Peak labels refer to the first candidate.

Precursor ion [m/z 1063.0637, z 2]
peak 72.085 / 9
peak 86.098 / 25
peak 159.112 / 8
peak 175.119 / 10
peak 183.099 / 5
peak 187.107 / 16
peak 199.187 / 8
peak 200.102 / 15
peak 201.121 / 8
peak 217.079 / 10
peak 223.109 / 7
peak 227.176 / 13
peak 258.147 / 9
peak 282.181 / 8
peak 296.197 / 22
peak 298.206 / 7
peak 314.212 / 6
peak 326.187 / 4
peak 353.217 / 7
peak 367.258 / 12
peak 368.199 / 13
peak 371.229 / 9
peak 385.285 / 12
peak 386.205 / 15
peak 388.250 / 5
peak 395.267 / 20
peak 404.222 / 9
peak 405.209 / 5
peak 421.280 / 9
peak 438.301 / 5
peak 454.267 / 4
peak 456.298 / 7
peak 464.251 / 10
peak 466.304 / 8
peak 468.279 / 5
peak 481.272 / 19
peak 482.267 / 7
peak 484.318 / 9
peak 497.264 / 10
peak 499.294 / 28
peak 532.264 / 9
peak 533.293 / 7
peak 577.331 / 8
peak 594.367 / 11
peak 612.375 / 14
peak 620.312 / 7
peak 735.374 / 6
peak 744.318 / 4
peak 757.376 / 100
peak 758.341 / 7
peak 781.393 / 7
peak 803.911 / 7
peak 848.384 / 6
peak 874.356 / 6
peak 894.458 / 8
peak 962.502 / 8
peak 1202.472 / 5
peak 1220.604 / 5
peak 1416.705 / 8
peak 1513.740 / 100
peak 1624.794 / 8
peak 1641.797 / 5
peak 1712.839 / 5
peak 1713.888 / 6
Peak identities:
175.119	y1 +R
404.222	y4 +AAS
620.312	y6 +SE
962.502	y9 +TQI
1220.604	y11 +EE
1416.705	y13 +PV
1513.740	y14 +P
757.376	y14^2
1641.797	y15 +Q
1712.839	y16 +A
227.176	b2 +II
314.212	b3 +S
484.318	b5 +VA
612.375	b6 +Q
386.205	y4-18
1624.794	y15-17
848.384	y16-17^2
296.197	b3-18
395.267	b4-18
466.304	b5-18
594.367	b6-18
199.187	a2
159.112	int SV-28
187.107	int SV
200.102	int AQ
201.121	int IS
217.079	int SE
258.147	int SVA
371.229	int ISVA
86.098	L/I immonium
Possible sequences:
#1 IISVAQPPVEETQISEAASR | 99%
Mods: none
Formula: C91H153N25O33
Theoretical neutral mass: 2124.1063 Da
Precursor mass error: +3.1 ppm
Intensity explained: 64%
Backbone bonds with an ion: 11 of 19
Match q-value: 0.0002
Source protein: Protein app1-like (LOC113219250, A0A7M7MU02)
Residues whose order the peaks leave open: P8-V9, T12-I14, S15-E16, A17-S19

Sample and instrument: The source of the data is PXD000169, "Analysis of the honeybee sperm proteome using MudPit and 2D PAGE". Material from Apis mellifera was analysed. Semen from mature males pooled, sperm pelleted by repeated centrifugation in Hayes solution; trypsin digestion; MudPIT: strong cation exchange then C18 reverse-phase HPLC on Agilent QTOF; 2D PAGE spots on C18 with Agilent ion trap. Recorded for this sample: material: sperm; time: adult male, 2-3 weeks after emergence; method: MudPIT, strong cation exchange then C18, Agilent QTOF. Enzyme: trypsin.